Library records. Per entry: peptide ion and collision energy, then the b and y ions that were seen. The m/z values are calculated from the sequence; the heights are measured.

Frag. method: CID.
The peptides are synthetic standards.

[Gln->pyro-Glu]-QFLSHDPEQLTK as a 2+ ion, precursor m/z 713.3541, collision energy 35
picco 248.160: 15 = y2
picco 356.158: 3 = b6(2+)
picco 361.245: 16 = y3
picco 372.192: 6 = b3
picco 404.685: 2 = b7(2+)
picco 459.224: 7 = b4
picco 469.206: 7 = b8(2+)
picco 484.246: 54 = y8(2+)
picco 489.303: 28 = y4
picco 527.762: 48 = y9(2+)
picco 533.235: 5 = b9(2+)
picco 584.304: 19 = y10(2+)
picco 589.777: 6 = b10(2+)
picco 596.283: 54 = b5
picco 618.346: 7 = y5
picco 640.301: 17 = b11(2+)
picco 657.838: 1 = y11(2+)
picco 715.398: 18 = y6
picco 808.362: 3 = b7
picco 830.425: 100 = y7
picco 937.405: 35 = b8
picco 967.484: 35 = y8
picco 1054.516: 15 = y9
picco 1065.464: 46 = b9
picco 1178.548: 44 = b10
picco 1279.595: 13 = b11

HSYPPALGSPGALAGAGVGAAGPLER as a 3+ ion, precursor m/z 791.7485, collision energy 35
picco 514.298: 35 = y4
picco 527.786: 1 = y12(2+)
picco 571.320: 73 = y5
picco 624.822: 2 = b13(2+)
picco 642.357: 15 = y6
picco 660.341: 4 = b14(2+)
picco 688.852: 3 = b15(2+)
picco 713.394: 13 = y7
picco 724.370: 11 = b16(2+)
picco 752.881: 12 = b17(2+)
picco 766.388: 2 = b7
picco 770.416: 25 = y8
picco 802.415: 5 = b18(2+)
picco 823.410: 1 = b8
picco 830.926: 18 = b19(2+)
picco 866.444: 26 = b20(2+)
picco 869.484: 4 = y9
picco 896.489: 1 = y21(2+)
picco 901.963: 100 = b21(2+)
picco 910.442: 3 = b9
picco 926.505: 7 = y10
picco 930.474: 51 = b22(2+)
picco 997.543: 1 = y11
picco 1035.542: 3 = b24(2+)
picco 1054.564: 3 = y12
picco 1100.063: 4 = b25(2+)

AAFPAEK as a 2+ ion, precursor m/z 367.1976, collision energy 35
picco 143.081: 25 = b2
picco 147.113: 2 = y1
picco 290.150: 15 = b3
picco 296.160: 34 = y5(2+)
picco 331.679: 2 = y6(2+)
picco 347.193: 1 = y3
picco 444.245: 41 = y4
picco 587.282: 2 = b6
picco 591.314: 100 = y5
picco 662.351: 5 = y6

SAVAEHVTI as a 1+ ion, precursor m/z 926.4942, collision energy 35
picco 458.225: 1 = b5
picco 469.277: 5 = y4
picco 595.283: 29 = b6
picco 598.320: 3 = y5
picco 669.357: 3 = y6
picco 694.352: 100 = b7
picco 768.425: 2 = y7
picco 795.400: 27 = b8

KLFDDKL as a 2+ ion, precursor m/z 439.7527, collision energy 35
picco 132.102: 5 = y1
picco 242.186: 24 = b2
picco 260.197: 16 = y2
picco 310.158: 4 = b5(2+)
picco 374.205: 13 = b6(2+)
picco 375.224: 100 = y3
picco 375.705: 20 = y6(2+)
picco 389.255: 20 = b3
picco 490.251: 16 = y4
picco 504.282: 89 = b4
picco 619.309: 31 = b5
picco 637.319: 56 = y5
picco 747.404: 33 = b6
picco 750.403: 58 = y6

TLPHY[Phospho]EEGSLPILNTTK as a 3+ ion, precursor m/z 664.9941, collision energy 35
picco 393.740: 36 = y7(2+)
picco 450.282: 5 = y8(2+)
picco 463.251: 5 = y4
picco 493.798: 2 = y9(2+)
picco 504.197: 2 = b8(2+)
picco 522.308: 1 = y10(2+)
picco 547.713: 12 = b9(2+)
picco 576.335: 9 = y5
picco 586.830: 20 = y11(2+)
picco 604.255: 26 = b10(2+)
picco 651.351: 1 = y12(2+)
picco 652.782: 15 = b11(2+)
picco 689.419: 4 = y6
picco 709.324: 4 = b12(2+)
picco 765.866: 7 = b13(2+)
picco 786.472: 100 = y7
picco 873.411: 2 = b15(2+)
picco 889.922: 11 = y15(2+)
picco 899.556: 1 = y8
picco 950.366: 1 = b7
picco 986.588: 1 = y9
picco 1094.419: 7 = b9
picco 1207.503: 11 = b10

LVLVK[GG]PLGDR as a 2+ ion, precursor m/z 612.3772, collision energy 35
picco 213.160: 12 = b2
picco 326.244: 17 = b3
picco 347.167: 4 = y3
picco 400.225: 10 = y6(2+)
picco 425.312: 11 = b4
picco 449.759: 20 = y7(2+)
picco 506.301: 100 = y8(2+)
picco 555.835: 15 = y9(2+)
picco 557.304: 76 = y5
picco 667.450: 35 = b5
picco 799.442: 38 = y6
picco 877.587: 3 = b7
picco 898.510: 15 = y7
picco 1011.595: 15 = y8
picco 1049.635: 2 = b9

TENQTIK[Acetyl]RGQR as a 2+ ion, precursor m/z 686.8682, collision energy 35
picco 231.098: 3 = b2
picco 303.178: 2 = y2
picco 345.140: 1 = b3
picco 360.199: 12 = y3
picco 400.248: 2 = y6(2+)
picco 450.772: 3 = y7(2+)
picco 473.199: 2 = b4
picco 514.802: 2 = y8(2+)
picco 516.300: 2 = y4
picco 571.823: 100 = y9(2+)
picco 574.247: 2 = b5
picco 636.344: 5 = y10(2+)
picco 799.490: 1 = y6
picco 857.436: 1 = b7
picco 900.537: 2 = y7
picco 1013.537: 9 = b8
picco 1070.559: 3 = b9
picco 1198.617: 16 = b10